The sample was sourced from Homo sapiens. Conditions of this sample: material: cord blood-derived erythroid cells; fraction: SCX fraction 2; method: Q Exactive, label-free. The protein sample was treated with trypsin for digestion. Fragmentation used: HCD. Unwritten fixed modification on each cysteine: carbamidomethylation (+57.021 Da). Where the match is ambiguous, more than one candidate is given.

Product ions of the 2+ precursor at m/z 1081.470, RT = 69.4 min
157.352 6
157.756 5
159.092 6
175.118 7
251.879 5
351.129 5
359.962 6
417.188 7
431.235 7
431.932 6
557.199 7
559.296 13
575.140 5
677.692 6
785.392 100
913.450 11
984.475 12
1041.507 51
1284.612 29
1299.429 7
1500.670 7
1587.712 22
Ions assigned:
175.118: y1
431.235: y4
559.296: y6
785.392: y8
913.450: y9
984.475: y10
1041.507: y11
1284.612: y13
1500.670: y15
1587.712: y16
557.199: b5-NH3
159.092: imm W
Proposed peptides: {"SGNWESSEGWGAQPEGAGAQR isolated at M+1": 0.85, "something else": 0.15}
PTMs: none
Calculated mass: 2159.9257 Da
Matched intensity: 83%
Source protein: Sorting nexin-9 (SNX9, Q9Y5X1)
Residues: 116-136
Protein's organism: Homo sapiens
Observed mass: 2160.925 Da (M+1 peak)